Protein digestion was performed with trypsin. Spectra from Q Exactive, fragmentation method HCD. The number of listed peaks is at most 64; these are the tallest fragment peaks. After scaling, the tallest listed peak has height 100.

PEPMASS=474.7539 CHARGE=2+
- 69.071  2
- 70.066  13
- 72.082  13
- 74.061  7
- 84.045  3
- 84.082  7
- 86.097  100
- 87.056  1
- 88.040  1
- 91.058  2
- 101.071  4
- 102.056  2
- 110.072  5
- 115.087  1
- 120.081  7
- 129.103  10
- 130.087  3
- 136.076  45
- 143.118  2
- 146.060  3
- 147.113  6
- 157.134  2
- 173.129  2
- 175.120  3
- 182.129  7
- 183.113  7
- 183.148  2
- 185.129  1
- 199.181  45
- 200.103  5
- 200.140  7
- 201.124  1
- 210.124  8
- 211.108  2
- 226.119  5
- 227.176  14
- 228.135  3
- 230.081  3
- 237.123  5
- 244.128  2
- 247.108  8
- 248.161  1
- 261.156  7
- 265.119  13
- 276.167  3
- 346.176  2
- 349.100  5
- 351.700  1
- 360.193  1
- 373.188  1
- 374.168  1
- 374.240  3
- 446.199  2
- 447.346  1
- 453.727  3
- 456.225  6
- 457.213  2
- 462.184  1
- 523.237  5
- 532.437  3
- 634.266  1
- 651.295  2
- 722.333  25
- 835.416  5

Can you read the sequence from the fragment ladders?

The neutral mass of the precursor (m/z 474.7539, 2+) is 947.493 Da.

y series (read from the C-terminus; start 19.018, water plus a proton):
y1 147.113: +128.095 = K
y2 261.156: +114.043 = N
y3 374.240: +113.084 = L/I
y4 523.237: +148.997 = C(+45.99)
y5 651.295: +128.058 = Q
y6 722.333: +71.038 = A
y7 835.416: +113.083 = L/I
Whole peptide (MH+) minus the last y ion: 113.08 = L/I

So the match is IIAQC[Methylthio]LNK, and its mass works out to 947.493 Da. Note that the steps do not separate L from I.

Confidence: firm, 99%
Explained peaks: 86.097 [immonium L/I], 199.181 [a2], 722.333 [y6], 227.176 [b2], 129.103 [y1-H2O], 200.140 [internal-LN-CO], 261.156 [y2], 84.082 [immonium K-NH3], 147.113 [y1], 349.100 [internal-AQC[Methylthio]], 200.103 [internal-AQ], 835.416 [y7], 523.237 [y4], 101.071 [immonium Q], 84.045 [immonium Q-NH3], 130.087 [y1-NH3], 228.135 [internal-LN], 374.240 [y3], 651.295 [y5], 157.134 [internal-IA-CO], 244.128 [y2-NH3], 87.056 [immonium N], 185.129 [internal-IA], 462.184 [internal-IAQC[Methylthio]], 634.266 [y5-NH3]